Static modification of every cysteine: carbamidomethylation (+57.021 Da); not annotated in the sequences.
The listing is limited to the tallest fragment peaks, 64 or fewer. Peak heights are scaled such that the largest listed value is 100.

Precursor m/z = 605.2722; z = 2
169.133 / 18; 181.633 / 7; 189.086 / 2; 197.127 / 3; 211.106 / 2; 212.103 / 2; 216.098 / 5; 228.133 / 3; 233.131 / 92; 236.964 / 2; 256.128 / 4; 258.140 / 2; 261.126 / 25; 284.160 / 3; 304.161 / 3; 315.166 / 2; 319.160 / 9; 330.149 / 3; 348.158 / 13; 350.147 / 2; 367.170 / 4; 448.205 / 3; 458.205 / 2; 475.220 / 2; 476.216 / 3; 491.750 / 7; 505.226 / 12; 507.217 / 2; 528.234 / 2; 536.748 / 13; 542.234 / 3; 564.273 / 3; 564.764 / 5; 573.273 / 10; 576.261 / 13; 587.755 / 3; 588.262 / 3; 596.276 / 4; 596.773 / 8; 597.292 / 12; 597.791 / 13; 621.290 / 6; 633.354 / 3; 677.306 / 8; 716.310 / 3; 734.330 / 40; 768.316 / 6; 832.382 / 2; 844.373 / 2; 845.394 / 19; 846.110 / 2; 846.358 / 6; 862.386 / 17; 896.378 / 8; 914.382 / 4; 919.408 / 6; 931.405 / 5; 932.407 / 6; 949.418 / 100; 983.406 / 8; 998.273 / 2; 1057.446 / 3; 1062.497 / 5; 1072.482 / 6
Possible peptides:
#1 M[+15.9949]ISQGTAGEGDK (confidence 99%)
Theoretical neutral mass: 1208.5343 Da; Mass error: -3.7 ppm; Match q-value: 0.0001; Source protein: Alpha-1,2-mannosyltransferase MNN5 (MNN5, P46982); Residues: 380-391; Species: Saccharomyces cerevisiae; Measured neutral mass: 1208.530 Da
Fragment ions:
y3+: 319.160
y4+: 448.205
y5+: 505.226
y6+: 576.261
y7+: 677.306
y8+: 734.330
y9+: 862.386
y10+: 949.418
y11+: 1062.497
b2+: 261.126
b3+: 348.158
b4+: 476.216
y9-H2O+: 844.373
y10-H2O+: 931.405
b2-CH4SO+: 197.127
b3-CH4SO+: 284.160
b3-H2O+: 330.149
b4-H2O+: 458.205
a2+: 233.131
prec-CH4SO++: 573.273
int(SQ): 216.098
y10-H2O+ 13C: 932.407
Likely interfering peptide: LNSQM[+15.9949]STEER, charge 2, m/z 605.77; its peaks: b2+ 228.133, y2+ 304.161, b3+ 315.166, y6+ 768.316, y7+ 896.378, y8+ 983.406

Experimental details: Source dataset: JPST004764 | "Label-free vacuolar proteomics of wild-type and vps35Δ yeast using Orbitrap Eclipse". Species of origin: Saccharomyces cerevisiae. The sample: strain: BY4741; material: isolated vacuoles; genotype: vps35 deletion; time: stationary phase. enzyme=trypsin. Data were collected with HCD fragmentation on Orbitrap Eclipse.